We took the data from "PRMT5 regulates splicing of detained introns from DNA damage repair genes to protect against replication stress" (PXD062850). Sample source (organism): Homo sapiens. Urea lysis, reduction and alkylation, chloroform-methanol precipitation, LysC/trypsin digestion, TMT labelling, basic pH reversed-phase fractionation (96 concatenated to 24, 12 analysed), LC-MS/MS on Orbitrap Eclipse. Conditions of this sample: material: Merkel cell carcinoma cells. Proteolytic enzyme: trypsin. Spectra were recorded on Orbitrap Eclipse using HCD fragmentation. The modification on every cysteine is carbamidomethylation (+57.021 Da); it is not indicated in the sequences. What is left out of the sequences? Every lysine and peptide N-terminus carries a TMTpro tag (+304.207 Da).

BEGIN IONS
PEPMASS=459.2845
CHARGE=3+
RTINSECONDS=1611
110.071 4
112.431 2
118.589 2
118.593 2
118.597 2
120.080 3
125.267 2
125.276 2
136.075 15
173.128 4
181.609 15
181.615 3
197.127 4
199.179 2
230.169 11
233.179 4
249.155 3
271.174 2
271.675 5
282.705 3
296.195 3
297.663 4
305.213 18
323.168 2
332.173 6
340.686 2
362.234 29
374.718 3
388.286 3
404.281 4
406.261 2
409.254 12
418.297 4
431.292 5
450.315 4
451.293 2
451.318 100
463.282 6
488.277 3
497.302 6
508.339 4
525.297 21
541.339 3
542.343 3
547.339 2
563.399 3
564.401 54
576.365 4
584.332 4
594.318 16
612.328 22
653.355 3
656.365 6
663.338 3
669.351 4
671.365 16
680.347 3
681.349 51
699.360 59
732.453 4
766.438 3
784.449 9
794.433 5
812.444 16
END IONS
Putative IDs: {"GYSSLLK": 0.98}
Molecular formula: C51[13C]14H108N10[15N]4O17
Calculated monoisotopic mass: 1374.8368 Da
Precursor mass error: -3.7 ppm
Source protein: Probable ATP-dependent RNA helicase DDX5 (DDX5, P17844)
Protein positions: 517-523
Observed mass: 1374.832 Da
Fragment annotation:
  451.32 y1
  564.40 y2
  282.71 y2 2+
  362.23 b1
  525.30 b2
  612.33 b3
  699.36 b4
  812.44 b5
  594.32 b3-H2O
  681.35 b4-H2O
  794.43 b5-H2O
  497.30 a2
  584.33 a3
  671.37 a4
  784.45 a5
  136.08 imm Y
  305.21 intact tag